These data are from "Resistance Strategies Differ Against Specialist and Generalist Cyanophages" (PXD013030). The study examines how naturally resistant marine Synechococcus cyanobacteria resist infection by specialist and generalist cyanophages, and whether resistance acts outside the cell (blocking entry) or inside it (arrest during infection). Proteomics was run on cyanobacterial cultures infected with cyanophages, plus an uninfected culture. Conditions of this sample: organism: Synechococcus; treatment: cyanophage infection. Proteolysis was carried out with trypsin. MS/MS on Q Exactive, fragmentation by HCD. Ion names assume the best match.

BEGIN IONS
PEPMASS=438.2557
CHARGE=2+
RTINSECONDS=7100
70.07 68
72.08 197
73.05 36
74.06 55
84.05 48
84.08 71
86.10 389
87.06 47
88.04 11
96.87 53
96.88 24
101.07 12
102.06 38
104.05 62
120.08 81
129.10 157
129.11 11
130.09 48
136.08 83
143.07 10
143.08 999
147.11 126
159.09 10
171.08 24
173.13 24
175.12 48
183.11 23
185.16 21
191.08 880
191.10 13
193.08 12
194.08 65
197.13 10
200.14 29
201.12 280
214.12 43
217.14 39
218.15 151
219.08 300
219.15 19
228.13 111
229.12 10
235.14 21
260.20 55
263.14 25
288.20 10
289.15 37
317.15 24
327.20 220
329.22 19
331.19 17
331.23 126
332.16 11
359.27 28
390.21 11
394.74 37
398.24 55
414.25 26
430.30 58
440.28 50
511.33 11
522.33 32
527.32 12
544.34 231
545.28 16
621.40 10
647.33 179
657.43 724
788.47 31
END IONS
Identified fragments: 147.11 y1 | 218.15 y2 | 331.23 y3 | 430.30 y4 | 544.34 y5 | 657.43 y6 | 329.22 y6(2+) | 788.47 y7 | 394.74 y7(2+) | 219.08 b2 | 332.16 b3 | 545.28 b5 | 129.10 y1-H2O | 130.09 y1-NH3 | 200.14 y2-H2O | 201.12 y2-NH3 | 527.32 y5-NH3 | 191.08 a2 | 214.12 int. NV | 228.13 int. LN | 327.20 int. LNV | 398.24 int. NVIA | 440.28 int. LNVI | 72.08 Imm-V | 84.08 Imm-K-NH3 | 86.10 Imm-L/I | 87.06 Imm-N | 104.05 Imm-M
Top hit: SMLNVIAK
P(correct): 99%
Competing matches: none in contention
Monoisotopic mass: 874.4946 Da; Mass error: +2.5 ppm; Explained intensity: 66%; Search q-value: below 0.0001; Order not shown by the fragments: none